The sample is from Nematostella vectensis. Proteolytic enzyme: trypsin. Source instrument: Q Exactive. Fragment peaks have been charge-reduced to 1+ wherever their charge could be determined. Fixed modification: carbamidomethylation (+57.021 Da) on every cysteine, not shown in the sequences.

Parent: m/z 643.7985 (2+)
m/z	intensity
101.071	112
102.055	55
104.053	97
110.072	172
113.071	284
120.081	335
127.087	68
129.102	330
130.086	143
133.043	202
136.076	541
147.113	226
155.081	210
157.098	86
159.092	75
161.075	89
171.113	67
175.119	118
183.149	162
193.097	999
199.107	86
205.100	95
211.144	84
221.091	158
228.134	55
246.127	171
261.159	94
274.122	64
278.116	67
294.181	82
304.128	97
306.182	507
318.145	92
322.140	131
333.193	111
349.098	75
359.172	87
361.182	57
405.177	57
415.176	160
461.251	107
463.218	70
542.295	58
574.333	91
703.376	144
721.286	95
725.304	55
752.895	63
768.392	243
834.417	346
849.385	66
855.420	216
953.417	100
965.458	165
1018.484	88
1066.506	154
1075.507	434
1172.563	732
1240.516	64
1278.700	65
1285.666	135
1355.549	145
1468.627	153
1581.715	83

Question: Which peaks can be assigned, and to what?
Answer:
  102.055 immonium E
  104.053 immonium M
  129.102 y(1)-H2O
  130.086 y(1)-NH3
  136.076 immonium Y
  147.113 y(1)
  159.092 immonium W
  193.097 a(2)
  221.091 b(2)
  304.128 b(3)-H2O
  322.140 b(3)
  333.193 y(2)
  461.251 y(4)
  574.333 y(5)
  703.376 y(6)
  834.417 y(7)
  965.458 y(8)
  1066.506 y(9)

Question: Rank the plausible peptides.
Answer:
1. GYTMMELGAWK [99%]